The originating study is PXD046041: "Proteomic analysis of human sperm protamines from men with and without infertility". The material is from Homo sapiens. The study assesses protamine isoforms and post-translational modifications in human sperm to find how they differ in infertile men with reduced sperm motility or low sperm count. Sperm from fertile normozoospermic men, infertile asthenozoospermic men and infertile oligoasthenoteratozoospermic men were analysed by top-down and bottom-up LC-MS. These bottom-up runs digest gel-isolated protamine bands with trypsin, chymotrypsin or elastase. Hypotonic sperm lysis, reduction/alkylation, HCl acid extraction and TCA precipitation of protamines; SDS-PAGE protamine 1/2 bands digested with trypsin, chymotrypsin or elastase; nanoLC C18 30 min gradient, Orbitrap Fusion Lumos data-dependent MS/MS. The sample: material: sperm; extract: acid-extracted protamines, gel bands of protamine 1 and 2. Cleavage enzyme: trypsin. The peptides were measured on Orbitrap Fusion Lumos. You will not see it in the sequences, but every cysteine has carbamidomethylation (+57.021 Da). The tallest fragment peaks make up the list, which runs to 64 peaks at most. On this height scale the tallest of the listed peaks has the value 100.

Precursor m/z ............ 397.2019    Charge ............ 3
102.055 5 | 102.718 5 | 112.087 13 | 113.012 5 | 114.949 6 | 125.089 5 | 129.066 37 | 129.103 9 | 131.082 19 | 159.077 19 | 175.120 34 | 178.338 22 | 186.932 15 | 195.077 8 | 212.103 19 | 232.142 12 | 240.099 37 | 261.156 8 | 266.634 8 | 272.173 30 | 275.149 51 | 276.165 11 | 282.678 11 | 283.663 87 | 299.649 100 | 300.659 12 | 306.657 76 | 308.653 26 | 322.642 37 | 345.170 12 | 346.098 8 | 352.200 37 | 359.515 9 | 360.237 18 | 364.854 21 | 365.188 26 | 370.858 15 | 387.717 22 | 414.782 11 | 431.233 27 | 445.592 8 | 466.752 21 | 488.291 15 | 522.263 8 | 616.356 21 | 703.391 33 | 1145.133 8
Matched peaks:
| m/z | ion |
|---|---|
| 175.120 | y1 +R |
| 232.142 | y2 +G |
| 360.237 | y3 +K |
| 616.356 | y6 +GAQ |
| 703.391 | y7 +S |
| 352.200 | y7^2+ |
| 387.717 | y8^2+ +A |
| 431.233 | y9^2+ +S |
| 466.752 | y10^2+ +A |
| 522.263 | y11-NH3^2+ |
| 240.099 | b2-H2O |
| 102.055 | a1 |
| 112.087 | immonium R-NH3 |
Peptide candidates:
1. EQASASGAQKGR | very strong
Matched intensity: 28%; Cleavages seen: 8 of 11; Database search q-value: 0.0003; Protein: Semenogelin-2 (SEMG2, Q02383); Protein's organism: Homo sapiens